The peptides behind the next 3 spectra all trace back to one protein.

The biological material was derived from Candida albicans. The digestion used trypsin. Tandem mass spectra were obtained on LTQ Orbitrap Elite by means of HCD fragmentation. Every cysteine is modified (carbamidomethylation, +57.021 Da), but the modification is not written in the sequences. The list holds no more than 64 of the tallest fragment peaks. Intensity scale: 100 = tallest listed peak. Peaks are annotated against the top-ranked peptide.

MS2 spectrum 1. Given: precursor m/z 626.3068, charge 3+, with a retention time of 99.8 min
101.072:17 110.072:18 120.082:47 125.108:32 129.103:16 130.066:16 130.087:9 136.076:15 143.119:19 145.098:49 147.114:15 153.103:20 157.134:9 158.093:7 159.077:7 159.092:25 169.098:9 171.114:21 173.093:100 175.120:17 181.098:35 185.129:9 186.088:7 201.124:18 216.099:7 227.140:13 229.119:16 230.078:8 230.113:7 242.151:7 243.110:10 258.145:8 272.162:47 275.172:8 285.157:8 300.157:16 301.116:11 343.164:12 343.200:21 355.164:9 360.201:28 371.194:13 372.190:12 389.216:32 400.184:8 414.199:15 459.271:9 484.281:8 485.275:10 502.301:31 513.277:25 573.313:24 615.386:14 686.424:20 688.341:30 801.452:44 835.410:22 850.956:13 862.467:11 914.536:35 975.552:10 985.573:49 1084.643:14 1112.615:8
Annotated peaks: imm(Q) = 101.072, imm(F) = 120.082, y1-NH3 = 158.093, imm(W) = 159.092, y1 = 175.120, a2 = 201.124, b2 = 229.119, int(NAV) = 285.157, int(DNA) = 301.116, b3 = 343.164, y3 = 360.201, int(DNAV) = 400.184, b4 = 414.199, y4 = 459.271, y5 = 573.313, y6 = 688.341, y7 = 835.410
Proposed peptides:
1. LDNAVWTNQFDNVANR, 0.99

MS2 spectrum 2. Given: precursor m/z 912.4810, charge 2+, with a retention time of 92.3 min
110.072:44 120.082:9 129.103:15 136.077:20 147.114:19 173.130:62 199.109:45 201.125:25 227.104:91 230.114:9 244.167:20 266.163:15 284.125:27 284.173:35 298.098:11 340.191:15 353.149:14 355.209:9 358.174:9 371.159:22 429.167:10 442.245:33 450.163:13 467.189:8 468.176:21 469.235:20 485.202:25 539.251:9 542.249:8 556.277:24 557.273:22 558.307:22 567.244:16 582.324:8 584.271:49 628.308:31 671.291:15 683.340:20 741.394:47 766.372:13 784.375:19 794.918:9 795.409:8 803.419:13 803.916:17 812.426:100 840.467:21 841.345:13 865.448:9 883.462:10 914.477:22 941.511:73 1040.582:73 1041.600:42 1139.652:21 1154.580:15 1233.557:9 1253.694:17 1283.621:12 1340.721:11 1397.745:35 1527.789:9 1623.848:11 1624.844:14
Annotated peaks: imm(H) = 110.072, y1-H2O = 129.103, y1 = 147.114, a2 = 173.130, int(PE-CO) = 199.109, b2 = 201.125, int(PE) = 227.104, y2-H2O = 266.163, int(PEG) = 284.125, y2 = 284.173, int(LPE) = 340.191, y3 = 355.209, int(GSNV) = 358.174, int(PEGS) = 371.159, y4 = 442.245, int(PEGSN) = 485.202, y5 = 557.273, int(PEGSNV) = 584.271, y6 = 628.308, y7 = 741.394, b8-H2O = 766.372, y16-H2O(2+) = 803.419, y16-NH3(2+) = 803.916, y16(2+) = 812.426, y8 = 840.467, b9-H2O = 865.448, b9 = 883.462, y9 = 941.511, y10 = 1040.582, y11 = 1139.652, y12 = 1253.694, y13 = 1340.721, y14 = 1397.745, y16 = 1623.848, y16 M+1 = 1624.844
Proposed peptides:
1. SLPEGSNVVTVLADSAHK, 0.99
Apparently also in the isolation window: SDPELEIVTGGSYDNTK (2+), giving b4 = 429.167, b5 = 542.249, b6 = 671.291, b7 = 784.375, y11 = 1154.580, y12 = 1283.621

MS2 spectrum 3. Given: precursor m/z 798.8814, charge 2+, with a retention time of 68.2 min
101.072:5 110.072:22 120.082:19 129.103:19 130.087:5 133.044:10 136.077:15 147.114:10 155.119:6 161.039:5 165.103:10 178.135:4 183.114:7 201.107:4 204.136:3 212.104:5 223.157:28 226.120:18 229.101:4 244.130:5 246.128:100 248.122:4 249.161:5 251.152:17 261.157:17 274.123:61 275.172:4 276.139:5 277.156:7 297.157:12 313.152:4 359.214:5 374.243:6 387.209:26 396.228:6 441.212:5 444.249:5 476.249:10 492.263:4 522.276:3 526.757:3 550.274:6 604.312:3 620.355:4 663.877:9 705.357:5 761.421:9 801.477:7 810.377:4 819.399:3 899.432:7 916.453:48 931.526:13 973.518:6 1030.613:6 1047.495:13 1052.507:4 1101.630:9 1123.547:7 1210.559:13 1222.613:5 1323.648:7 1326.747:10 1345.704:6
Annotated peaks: imm(Q) = 101.072, y1-H2O = 129.103, y1-NH3 = 130.087, a1 = 133.044, imm(Y) = 136.077, y1 = 147.114, int(MP-CO) = 201.107, int(PN) = 212.104, int(MP) = 229.101, y2-NH3 = 244.130, a2 = 246.128, int(IY-CO) = 249.161, y2 = 261.157, b2 = 274.123, int(IY) = 277.156, int(PNT) = 313.152, a3 = 359.214, b3 = 387.209, int(PNTQ) = 441.212, y4 = 476.249, a4 = 522.276, b4 = 550.274, y5 = 604.312, y6 = 705.357, y7 = 819.399, y8-NH3 = 899.432, y8 = 916.453, y9 = 1047.495, y10 = 1210.559, y11 = 1323.648
Proposed peptides:
1. CIIYMPNTQSQNK, 0.99

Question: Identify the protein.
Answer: Cysteine synthase 1 (CAALFM_C704210CA, A0A1D8PRJ1).

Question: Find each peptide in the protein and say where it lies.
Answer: CIIYMPNTQSQNK (114-126), LDNAVWTNQFDNVANR (162-177), SLPEGSNVVTVLADSAHK (317-334).

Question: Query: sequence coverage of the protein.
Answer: They account for 47 of the protein's 365 residues (13%).